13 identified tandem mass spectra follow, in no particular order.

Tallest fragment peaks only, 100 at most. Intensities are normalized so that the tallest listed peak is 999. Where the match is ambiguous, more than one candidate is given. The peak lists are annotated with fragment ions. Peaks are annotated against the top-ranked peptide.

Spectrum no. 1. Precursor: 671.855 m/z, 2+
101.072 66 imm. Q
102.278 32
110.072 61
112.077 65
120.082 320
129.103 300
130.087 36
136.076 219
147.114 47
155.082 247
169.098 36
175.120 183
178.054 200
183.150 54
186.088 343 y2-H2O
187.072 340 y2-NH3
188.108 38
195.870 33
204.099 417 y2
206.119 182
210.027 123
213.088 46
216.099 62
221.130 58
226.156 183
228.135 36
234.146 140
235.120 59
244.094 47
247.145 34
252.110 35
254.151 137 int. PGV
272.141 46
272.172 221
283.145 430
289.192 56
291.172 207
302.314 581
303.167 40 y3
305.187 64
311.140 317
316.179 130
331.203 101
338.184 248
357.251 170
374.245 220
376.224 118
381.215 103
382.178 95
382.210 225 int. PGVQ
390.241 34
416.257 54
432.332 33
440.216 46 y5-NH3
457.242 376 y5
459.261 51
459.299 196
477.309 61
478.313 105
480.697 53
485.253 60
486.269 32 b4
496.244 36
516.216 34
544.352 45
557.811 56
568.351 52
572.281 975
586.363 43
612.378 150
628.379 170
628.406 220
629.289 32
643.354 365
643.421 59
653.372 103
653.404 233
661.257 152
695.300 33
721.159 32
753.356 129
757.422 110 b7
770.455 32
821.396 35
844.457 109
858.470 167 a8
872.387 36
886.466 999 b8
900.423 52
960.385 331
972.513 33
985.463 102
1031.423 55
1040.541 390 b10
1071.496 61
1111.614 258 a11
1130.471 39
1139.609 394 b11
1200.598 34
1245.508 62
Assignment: RLSELASEPGVQG
Conf.: probable
Residues the ladder does not order: R1-E4, L5-S7, P9-G10, Q12-G13

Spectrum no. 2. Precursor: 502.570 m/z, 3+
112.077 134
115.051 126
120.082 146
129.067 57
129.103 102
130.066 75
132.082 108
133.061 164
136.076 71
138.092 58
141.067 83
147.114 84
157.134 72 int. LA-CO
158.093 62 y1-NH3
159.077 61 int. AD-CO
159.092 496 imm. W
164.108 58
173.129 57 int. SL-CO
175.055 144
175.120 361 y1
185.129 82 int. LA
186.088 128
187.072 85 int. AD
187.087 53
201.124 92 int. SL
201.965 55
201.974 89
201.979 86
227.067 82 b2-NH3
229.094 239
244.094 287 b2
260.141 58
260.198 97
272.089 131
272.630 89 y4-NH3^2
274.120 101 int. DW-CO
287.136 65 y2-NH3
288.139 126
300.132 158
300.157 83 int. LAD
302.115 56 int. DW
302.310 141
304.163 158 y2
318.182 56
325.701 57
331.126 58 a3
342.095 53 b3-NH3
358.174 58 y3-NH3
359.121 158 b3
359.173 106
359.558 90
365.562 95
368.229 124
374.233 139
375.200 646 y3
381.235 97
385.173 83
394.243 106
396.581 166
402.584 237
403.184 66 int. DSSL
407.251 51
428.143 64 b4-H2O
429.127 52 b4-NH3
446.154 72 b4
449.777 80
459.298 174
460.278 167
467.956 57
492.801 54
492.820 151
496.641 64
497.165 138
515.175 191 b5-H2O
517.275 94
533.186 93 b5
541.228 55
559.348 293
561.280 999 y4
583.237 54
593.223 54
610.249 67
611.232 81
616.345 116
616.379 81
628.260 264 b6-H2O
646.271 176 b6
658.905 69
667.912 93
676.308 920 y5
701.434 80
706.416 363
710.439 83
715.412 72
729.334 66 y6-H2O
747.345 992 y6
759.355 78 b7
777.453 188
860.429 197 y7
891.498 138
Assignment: DQDSSLLADWAER
Conf.: secure
Residues the ladder does not order: D1-Q2

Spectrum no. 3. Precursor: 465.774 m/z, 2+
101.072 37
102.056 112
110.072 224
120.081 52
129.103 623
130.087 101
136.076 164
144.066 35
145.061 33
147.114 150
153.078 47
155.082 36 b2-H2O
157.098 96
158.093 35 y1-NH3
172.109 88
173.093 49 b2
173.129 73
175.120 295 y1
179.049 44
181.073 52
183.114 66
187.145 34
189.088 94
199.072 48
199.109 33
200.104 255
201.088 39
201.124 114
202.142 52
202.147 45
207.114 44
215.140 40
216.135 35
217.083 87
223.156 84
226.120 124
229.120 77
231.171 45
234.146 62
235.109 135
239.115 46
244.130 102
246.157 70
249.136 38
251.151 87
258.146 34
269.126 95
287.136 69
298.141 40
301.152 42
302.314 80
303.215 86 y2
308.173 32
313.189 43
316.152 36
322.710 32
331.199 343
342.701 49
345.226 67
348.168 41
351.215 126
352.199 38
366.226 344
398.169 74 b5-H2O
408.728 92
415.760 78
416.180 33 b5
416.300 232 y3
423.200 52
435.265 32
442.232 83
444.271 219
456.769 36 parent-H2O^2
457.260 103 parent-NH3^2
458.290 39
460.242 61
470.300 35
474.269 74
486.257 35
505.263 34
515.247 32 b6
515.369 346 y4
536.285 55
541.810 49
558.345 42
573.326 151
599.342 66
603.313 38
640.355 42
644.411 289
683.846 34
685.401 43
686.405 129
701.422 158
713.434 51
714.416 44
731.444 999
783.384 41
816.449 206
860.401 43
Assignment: ATGDAVLKR
Conf.: secure
Residues the ladder does not order: A1-T2, G3-A5

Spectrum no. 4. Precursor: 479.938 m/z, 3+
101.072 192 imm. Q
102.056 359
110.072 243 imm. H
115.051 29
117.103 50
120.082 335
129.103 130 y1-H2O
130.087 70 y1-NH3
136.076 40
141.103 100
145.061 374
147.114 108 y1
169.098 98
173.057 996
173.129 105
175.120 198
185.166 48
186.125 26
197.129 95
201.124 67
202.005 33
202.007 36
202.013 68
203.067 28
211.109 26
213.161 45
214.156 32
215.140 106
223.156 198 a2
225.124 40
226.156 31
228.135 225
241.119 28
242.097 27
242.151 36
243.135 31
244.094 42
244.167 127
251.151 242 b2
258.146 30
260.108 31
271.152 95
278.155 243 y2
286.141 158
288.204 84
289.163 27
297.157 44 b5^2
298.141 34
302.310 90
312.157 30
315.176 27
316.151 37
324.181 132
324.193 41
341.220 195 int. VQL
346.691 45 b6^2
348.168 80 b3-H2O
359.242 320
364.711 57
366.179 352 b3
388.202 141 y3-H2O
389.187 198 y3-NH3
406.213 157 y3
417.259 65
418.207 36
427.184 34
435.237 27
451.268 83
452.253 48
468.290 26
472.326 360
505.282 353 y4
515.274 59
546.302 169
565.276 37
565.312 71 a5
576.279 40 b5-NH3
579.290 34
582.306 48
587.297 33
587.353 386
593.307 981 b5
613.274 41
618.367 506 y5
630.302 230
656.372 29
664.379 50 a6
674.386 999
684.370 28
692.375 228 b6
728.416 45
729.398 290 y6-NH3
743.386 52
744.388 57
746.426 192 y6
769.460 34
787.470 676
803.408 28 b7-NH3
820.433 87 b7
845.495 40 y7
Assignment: HIDLNVQLVQMK
Conf.: secure
Residues the ladder does not order: H1-I2, L4-N5

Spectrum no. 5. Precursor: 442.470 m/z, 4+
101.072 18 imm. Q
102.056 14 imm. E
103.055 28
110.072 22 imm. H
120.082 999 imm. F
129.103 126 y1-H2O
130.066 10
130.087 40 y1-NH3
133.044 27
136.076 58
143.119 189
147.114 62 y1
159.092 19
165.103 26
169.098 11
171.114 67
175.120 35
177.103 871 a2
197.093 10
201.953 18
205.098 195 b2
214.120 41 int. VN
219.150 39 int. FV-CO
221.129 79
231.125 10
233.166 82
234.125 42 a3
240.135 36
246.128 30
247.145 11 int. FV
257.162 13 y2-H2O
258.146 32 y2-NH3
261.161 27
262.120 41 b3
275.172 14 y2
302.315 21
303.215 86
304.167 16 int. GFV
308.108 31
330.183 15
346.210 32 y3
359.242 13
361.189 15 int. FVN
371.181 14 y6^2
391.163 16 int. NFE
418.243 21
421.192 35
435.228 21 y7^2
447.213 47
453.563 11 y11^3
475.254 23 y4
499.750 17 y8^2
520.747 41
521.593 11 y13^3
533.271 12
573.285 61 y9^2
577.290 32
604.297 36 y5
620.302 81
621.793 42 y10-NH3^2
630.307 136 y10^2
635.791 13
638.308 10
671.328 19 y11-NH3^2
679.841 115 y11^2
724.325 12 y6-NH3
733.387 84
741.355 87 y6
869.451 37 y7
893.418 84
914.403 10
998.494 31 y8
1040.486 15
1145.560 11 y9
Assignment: GFGFVNFEKHEEAQK
Conf.: secure
Residues the ladder does not order: G1-F2

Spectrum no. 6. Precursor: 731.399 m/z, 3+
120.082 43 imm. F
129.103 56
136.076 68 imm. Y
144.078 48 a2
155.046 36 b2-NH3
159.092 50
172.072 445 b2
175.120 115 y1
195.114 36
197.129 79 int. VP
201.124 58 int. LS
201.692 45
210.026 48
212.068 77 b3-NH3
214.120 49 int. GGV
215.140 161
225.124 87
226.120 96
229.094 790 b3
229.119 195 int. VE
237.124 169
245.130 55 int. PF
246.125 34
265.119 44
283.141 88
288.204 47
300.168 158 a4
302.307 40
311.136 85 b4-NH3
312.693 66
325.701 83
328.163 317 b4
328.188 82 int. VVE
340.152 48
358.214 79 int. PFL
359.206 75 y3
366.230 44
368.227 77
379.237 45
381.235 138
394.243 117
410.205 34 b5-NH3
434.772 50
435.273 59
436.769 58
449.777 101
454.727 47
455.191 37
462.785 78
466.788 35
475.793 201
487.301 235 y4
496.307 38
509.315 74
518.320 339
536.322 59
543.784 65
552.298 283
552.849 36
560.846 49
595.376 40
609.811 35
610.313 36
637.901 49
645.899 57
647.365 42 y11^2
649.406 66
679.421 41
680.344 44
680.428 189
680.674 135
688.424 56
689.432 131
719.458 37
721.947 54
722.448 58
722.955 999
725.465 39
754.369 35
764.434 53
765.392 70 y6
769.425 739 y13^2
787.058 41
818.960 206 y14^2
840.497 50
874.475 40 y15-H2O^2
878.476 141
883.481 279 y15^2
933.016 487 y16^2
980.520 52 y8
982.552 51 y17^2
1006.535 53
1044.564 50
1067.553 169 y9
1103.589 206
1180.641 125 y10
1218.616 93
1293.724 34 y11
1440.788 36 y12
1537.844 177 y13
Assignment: NGGVVEVPFLLSSKYDKPSR
Conf.: secure
Residues the ladder does not order: N1-G2, S13-K14, Y15-D16, P18-S19

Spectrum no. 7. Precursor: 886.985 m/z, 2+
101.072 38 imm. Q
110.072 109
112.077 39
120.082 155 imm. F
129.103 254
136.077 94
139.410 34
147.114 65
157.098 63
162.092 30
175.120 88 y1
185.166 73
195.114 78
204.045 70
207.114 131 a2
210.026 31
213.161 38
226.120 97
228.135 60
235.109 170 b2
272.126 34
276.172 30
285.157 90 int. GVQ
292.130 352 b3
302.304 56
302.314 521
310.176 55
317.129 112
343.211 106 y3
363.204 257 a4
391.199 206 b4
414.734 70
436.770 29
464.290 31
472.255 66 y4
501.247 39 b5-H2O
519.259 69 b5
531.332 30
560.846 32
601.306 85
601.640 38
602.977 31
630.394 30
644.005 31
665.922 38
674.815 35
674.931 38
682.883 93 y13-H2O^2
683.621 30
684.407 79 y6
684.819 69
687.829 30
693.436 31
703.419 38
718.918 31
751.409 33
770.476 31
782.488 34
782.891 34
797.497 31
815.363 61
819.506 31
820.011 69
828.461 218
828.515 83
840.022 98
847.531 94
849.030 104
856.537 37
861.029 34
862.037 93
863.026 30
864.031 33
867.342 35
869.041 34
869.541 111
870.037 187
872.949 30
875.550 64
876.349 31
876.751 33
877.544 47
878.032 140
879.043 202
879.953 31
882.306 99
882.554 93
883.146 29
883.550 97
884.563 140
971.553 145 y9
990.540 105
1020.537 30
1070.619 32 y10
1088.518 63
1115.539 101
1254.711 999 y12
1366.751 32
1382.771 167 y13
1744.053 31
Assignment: SFGVQPSVSTVLVEPAR
Conf.: secure
Residues the ladder does not order: S1-F2, P6-S7, S9-V11, L12-V13, P15-A16

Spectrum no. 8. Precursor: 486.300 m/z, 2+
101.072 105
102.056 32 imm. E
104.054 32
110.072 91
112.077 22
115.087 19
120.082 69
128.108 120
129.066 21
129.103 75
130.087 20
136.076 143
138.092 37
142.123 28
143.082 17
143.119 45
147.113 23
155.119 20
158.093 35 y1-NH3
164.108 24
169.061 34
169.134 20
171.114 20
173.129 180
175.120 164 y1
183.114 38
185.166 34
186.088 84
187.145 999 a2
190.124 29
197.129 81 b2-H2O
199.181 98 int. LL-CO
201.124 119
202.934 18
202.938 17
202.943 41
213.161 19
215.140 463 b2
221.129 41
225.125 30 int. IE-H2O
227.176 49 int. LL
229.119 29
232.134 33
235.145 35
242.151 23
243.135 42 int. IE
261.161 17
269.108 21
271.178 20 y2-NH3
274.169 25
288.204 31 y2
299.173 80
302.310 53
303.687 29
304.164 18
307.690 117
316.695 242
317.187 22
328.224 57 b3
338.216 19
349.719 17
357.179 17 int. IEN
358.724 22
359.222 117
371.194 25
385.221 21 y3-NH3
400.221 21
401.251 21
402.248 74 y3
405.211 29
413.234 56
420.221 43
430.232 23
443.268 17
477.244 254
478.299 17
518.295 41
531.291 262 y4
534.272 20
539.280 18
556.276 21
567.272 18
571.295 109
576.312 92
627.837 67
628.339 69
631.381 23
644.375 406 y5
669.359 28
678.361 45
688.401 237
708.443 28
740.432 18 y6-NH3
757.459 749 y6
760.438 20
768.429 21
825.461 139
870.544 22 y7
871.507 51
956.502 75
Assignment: TLLIENLR
Conf.: secure
Residues the ladder does not order: none

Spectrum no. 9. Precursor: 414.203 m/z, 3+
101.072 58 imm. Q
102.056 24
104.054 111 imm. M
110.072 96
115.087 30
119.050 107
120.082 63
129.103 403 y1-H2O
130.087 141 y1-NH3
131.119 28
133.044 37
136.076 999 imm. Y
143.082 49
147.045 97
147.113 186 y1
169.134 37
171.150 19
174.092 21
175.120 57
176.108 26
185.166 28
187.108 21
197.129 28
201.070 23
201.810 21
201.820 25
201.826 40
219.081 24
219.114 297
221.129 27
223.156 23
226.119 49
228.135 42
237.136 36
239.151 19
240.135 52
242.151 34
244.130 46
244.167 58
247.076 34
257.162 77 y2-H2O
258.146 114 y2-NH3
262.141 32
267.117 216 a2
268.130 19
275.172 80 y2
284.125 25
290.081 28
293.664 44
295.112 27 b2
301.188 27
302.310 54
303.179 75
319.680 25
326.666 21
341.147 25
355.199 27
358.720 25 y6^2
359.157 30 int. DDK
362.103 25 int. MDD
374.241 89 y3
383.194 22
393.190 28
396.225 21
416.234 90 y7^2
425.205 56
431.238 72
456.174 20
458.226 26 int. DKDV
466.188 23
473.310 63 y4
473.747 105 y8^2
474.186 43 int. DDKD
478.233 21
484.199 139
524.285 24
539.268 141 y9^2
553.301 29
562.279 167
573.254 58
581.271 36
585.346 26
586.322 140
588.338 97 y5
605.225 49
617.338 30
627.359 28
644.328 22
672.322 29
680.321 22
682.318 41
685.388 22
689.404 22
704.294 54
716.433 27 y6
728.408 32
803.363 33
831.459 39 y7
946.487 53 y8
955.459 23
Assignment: YMDDKDVVQK
Conf.: secure
Residues the ladder does not order: none

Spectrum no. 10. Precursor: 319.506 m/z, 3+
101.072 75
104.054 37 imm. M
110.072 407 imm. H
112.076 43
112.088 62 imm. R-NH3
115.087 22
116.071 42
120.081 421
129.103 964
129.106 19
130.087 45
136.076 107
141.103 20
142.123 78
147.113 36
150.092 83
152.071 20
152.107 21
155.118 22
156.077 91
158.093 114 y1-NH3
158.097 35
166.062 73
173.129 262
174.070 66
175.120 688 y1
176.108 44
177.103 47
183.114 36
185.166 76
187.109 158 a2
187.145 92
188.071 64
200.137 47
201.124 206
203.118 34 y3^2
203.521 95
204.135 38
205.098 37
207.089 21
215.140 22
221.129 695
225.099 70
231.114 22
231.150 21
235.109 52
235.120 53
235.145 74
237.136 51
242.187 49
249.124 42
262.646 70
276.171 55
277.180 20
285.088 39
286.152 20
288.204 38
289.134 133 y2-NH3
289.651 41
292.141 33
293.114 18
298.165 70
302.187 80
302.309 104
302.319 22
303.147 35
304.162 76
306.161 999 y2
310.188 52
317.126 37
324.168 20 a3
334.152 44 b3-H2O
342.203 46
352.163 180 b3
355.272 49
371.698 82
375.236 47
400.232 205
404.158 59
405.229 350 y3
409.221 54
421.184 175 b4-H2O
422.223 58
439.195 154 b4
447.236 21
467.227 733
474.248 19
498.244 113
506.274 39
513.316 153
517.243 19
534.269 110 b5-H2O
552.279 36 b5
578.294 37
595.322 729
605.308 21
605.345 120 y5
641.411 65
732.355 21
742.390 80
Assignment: DVHSLVMR
Conf.: secure
Residues the ladder does not order: D1-H3

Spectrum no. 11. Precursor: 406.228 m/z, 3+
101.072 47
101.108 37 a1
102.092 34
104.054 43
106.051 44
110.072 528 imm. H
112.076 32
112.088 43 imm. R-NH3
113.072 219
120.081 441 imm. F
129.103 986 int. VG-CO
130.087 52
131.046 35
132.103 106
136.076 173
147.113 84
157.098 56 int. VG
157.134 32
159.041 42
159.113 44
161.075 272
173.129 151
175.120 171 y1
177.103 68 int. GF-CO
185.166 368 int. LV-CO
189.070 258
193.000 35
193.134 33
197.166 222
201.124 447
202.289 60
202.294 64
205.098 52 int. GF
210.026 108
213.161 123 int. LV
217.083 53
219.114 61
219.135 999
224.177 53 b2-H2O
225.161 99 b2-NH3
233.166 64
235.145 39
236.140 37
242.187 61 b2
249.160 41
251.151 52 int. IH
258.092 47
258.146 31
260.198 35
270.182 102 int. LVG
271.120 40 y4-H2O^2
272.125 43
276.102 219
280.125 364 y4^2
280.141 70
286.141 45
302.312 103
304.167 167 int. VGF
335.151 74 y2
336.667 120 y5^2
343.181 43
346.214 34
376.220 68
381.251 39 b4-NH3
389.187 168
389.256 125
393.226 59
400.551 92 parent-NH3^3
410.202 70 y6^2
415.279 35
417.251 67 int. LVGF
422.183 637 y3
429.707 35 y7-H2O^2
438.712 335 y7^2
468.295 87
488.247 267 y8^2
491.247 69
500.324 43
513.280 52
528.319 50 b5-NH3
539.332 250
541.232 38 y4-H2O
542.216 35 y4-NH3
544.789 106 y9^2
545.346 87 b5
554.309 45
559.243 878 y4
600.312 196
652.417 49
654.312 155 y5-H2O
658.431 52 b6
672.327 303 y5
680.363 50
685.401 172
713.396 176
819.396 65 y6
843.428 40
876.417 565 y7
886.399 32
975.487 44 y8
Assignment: KLVGFIHSC[+57.0215]R
Conf.: secure
Residues the ladder does not order: none

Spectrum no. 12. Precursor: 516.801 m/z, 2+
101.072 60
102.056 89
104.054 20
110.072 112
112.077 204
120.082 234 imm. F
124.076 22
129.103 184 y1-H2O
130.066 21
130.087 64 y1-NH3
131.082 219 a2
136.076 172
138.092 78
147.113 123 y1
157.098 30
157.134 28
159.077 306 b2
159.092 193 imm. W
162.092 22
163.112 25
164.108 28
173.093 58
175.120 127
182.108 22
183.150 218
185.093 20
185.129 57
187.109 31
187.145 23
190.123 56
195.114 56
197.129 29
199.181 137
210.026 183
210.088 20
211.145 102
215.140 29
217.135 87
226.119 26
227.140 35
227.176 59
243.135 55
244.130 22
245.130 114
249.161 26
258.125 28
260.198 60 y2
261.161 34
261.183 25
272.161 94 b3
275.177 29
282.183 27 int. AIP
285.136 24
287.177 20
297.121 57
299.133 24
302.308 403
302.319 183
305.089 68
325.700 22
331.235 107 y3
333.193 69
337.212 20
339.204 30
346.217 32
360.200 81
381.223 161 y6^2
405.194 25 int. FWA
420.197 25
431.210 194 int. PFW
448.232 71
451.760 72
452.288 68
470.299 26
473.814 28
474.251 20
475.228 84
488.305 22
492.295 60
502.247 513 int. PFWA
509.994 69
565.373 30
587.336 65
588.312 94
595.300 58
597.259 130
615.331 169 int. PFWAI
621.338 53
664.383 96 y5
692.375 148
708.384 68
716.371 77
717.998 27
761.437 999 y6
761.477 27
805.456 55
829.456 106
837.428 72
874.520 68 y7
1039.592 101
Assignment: SAIPFWAIK
Conf.: secure
Residues the ladder does not order: S1-A2, F5-W6

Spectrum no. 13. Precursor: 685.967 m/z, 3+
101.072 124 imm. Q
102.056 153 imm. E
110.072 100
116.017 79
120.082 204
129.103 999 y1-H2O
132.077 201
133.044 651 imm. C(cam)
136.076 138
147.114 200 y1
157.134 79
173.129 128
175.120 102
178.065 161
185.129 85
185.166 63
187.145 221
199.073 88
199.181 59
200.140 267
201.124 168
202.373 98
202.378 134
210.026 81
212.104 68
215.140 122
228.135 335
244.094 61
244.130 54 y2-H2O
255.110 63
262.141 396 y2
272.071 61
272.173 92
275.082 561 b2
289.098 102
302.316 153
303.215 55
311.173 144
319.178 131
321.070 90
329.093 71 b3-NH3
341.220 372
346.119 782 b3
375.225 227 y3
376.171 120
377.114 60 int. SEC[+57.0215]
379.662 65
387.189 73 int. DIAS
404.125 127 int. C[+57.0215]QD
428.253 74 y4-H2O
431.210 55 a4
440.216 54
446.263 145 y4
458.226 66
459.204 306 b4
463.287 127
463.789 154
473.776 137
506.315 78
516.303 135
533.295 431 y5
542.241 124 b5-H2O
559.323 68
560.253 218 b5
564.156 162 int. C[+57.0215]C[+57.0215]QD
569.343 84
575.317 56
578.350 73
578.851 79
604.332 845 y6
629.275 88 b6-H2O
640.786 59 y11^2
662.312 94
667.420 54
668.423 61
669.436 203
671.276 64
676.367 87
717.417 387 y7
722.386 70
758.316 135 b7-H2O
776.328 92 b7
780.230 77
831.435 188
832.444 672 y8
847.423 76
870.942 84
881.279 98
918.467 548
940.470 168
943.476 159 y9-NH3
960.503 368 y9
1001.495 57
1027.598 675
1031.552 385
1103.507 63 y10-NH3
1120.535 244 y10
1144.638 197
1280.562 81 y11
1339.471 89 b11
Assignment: NC[+57.0215]ALTSEC[+57.0215]C[+57.0215]QDIASALDK
Conf.: secure
Residues the ladder does not order: N1-C2, S6-E7

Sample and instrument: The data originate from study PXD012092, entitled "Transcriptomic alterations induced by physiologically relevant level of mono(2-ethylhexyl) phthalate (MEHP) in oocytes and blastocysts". The sample material stems from Bos taurus. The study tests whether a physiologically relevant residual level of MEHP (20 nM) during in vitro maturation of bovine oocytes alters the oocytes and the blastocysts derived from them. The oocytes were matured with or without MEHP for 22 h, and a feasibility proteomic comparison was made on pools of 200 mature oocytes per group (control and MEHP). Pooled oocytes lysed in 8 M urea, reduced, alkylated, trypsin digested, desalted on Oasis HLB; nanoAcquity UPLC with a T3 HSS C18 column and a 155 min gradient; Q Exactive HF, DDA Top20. Sample conditions: material: in vitro matured oocytes (pool of 200). Cleaved with trypsin.